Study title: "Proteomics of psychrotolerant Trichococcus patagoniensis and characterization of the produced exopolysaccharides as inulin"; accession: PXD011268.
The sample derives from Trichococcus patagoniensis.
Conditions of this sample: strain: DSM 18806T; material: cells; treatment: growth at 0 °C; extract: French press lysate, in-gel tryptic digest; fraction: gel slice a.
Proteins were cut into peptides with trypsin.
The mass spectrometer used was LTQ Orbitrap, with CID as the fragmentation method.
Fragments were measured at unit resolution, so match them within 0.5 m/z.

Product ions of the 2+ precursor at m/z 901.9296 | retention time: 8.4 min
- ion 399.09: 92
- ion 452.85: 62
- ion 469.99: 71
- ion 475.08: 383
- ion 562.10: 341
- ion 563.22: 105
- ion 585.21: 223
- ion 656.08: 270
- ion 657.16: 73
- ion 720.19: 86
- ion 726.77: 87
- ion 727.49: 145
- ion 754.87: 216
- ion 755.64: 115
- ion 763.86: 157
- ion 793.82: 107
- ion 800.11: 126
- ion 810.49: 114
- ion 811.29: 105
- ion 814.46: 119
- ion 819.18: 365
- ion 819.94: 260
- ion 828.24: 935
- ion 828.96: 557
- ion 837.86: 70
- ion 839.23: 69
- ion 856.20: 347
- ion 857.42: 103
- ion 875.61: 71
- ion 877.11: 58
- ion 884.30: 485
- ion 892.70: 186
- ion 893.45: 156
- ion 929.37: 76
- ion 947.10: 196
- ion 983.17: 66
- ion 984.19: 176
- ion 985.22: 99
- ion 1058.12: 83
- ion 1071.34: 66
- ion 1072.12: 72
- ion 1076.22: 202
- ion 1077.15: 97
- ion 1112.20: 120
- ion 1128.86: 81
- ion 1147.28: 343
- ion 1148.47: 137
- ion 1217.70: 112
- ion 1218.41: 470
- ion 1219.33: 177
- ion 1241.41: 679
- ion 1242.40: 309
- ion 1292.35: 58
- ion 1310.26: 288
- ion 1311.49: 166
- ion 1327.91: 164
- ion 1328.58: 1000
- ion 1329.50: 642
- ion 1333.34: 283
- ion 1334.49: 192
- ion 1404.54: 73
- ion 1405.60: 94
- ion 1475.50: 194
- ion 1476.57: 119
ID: AKQAADAAEKQESPTEE
Chance of being right: 99%
Molecular formula: C73H119N21O32 | Error: +6.5 ppm | Intensity explained: 62% | Cleavages seen: 12 of 16 | From protein: Protein translocase subunit SecA (secA, A0A2T5IMH3) | Position in protein: 833-849 | Taxon: Trichococcus patagoniensis | Observed mass: 1801.845 Da
Annotation: b13 (1328.58) | b12 (1241.41) | b13 isotope (1329.50) | y11 (1218.41) | y4 (475.08) | y7 (819.18) | b9 (856.20) | y10 (1147.28) | y5 (562.10) | b12 isotope (1242.40) | y12 (1333.34) | b7 (656.08) | b6 (585.21) | y9 (1076.22) | y8 (947.10) | y14 (1475.50) | y12 isotope (1334.49) | precursor-H2O(2+) (892.70) | y11 isotope (1219.33) | b10 (984.19) | b15(2+) (763.86) | y10 isotope (1148.47) | b11 (1112.20) | y14 isotope (1476.57) | y5 isotope (563.22) | b10 isotope (985.22) | y9 isotope (1077.15) | b4 (399.09) | y8-H2O (929.37) | y13 (1404.54) | b7 isotope (657.16) | b5 (469.99) | b9-NH3 (839.23) | b5-NH3 (452.85)